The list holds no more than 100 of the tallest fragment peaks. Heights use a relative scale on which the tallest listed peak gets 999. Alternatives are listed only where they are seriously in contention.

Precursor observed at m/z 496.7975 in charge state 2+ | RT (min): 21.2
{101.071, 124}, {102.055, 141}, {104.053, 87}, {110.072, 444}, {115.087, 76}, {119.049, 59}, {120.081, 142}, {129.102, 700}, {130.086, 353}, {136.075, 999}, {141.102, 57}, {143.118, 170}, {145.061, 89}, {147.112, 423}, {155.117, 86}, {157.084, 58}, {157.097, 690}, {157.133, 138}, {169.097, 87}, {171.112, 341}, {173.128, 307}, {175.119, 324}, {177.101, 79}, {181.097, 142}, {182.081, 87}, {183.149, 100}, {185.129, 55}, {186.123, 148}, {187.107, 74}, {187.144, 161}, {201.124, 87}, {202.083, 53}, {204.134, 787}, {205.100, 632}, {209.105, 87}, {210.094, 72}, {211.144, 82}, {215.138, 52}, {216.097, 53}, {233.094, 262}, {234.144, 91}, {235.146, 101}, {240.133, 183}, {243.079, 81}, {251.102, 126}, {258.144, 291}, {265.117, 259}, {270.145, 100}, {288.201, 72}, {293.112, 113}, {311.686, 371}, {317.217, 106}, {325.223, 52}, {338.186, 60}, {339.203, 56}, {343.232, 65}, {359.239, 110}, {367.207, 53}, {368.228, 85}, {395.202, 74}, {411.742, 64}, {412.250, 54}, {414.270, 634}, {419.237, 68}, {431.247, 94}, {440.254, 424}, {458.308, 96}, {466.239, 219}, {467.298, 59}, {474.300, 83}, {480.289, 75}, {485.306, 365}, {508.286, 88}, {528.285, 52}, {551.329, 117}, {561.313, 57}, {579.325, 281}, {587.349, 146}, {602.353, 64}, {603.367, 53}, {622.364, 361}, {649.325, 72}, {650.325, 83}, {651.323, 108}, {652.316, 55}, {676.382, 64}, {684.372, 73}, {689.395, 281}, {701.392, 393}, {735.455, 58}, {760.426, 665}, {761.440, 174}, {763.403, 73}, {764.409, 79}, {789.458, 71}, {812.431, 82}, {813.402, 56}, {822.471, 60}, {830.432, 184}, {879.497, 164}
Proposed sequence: LGSIHAPIGK (high)
Share of listed intensity explained: 43%
Cleavages seen: 9 of 9
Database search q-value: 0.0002
Precursor neutral mass: 991.580 Da
Residues whose order the peaks leave open: none
Peak annotations: 147.112 -> y1+ +K, 204.134 -> y2+ +G, 317.217 -> y3+ +I, 414.270 -> y4+ +P, 485.306 -> y5+ +A, 622.364 -> y6+ +H, 311.686 -> y6++, 735.455 -> y7+ +I, 368.228 -> y7++, 411.742 -> y8++ +S, 879.497 -> y9+ +G, 440.254 -> y9++, 171.112 -> b2+ +LG, 258.144 -> b3+ +S, 508.286 -> b5+ +IH, 579.325 -> b6+ +A, 676.382 -> b7+ +P, 789.458 -> b8+ +I, 129.102 -> y1-H2O+, 130.086 -> y1-NH3+, 186.123 -> y2-H2O+, 187.107 -> y2-NH3+, 431.247 -> y9-H2O++, 240.133 -> b3-H2O+, 561.313 -> b6-H2O+, 143.118 -> a2+, 480.289 -> a5+, 551.329 -> a6+, 339.203 -> int APIG, 395.202 -> int GSIH, 419.237 -> int IHAP, 110.072 -> H immonium
Further peaks fit a co-eluting peptide: YENEVALR/2 at m/z 497.25, with 175.119 -> y1+, 288.201 -> y2+, 293.112 -> b2+, 359.239 -> y3+, 458.308 -> y4+, 587.349 -> y5+, 701.392 -> y6+, 830.432 -> y7+

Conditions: Digest: trypsin. Mass spectrometer Q Exactive HF, fragmentation HCD.